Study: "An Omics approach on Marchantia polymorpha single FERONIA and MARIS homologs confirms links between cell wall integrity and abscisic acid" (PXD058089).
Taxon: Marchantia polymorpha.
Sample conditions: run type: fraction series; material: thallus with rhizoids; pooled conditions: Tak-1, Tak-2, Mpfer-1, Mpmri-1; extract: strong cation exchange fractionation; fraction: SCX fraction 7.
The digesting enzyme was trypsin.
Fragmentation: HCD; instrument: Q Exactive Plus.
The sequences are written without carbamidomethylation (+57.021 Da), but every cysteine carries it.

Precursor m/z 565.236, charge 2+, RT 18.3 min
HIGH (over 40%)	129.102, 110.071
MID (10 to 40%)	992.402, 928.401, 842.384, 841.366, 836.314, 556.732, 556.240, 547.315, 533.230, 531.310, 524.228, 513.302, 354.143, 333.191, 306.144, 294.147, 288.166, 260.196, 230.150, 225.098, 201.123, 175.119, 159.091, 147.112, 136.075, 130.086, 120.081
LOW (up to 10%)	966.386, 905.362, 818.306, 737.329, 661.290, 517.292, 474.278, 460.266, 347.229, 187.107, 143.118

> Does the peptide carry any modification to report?
Yes, list oxidation on M8.

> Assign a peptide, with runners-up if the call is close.
HSEFYGDM(+15.99)K - near certain, 99%

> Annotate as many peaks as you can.
110.071 → imm H
120.081 → imm F
129.102 → y1-18
130.086 → y1-17
136.075 → imm Y
147.112 → y1
225.098 → b2
230.150 → y2-64
294.147 → y2
354.143 → b3
533.230 → prec-64^2
818.306 → b7-18
836.314 → b7
841.366 → y7-64
905.362 → y7
928.401 → y8-64
992.402 → y8

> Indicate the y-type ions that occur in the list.
y1, y2, y7 and y8.